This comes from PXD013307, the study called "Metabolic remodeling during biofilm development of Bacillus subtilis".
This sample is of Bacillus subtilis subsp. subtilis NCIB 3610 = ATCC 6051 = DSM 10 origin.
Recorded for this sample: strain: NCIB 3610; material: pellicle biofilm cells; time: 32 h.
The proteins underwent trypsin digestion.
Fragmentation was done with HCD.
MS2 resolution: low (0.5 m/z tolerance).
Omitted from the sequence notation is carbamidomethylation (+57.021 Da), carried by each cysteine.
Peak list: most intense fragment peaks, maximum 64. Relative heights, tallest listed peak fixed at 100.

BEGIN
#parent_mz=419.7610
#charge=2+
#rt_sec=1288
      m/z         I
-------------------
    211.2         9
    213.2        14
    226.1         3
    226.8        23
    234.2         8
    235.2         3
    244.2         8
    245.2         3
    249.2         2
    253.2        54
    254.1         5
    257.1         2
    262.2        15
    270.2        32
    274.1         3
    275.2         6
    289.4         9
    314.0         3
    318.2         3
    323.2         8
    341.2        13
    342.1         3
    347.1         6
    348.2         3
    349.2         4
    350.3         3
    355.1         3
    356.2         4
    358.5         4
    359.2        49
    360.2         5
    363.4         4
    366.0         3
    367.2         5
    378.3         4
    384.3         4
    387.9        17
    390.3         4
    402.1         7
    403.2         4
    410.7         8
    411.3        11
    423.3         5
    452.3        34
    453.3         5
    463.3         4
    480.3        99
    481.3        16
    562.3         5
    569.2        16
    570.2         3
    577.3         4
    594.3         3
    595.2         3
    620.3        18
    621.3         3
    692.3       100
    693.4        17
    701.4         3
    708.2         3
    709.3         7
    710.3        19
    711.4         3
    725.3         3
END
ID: LRPLPDK
Assignment confidence: very high
Bond coverage: 5 of 6
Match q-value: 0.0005
From protein: Lysine--tRNA ligase (lysS, P37477)
Location: 146-152
Taxon: Bacillus subtilis
Neutral mass: 837.507 Da
Assignments: {"y2": 262.2, "y3": 359.2, "y5": 569.2, "b2": 270.2, "b3": 367.2, "b4": 480.3, "b5": 577.3, "b5^2": 289.4, "b6": 692.3, "y3-18": 341.2, "b2-17": 253.2, "b3-18": 349.2, "b4-17": 463.3, "y3 isotope": 360.2, "b4 isotope": 481.3, "y5 isotope": 570.2, "b6 isotope": 693.4}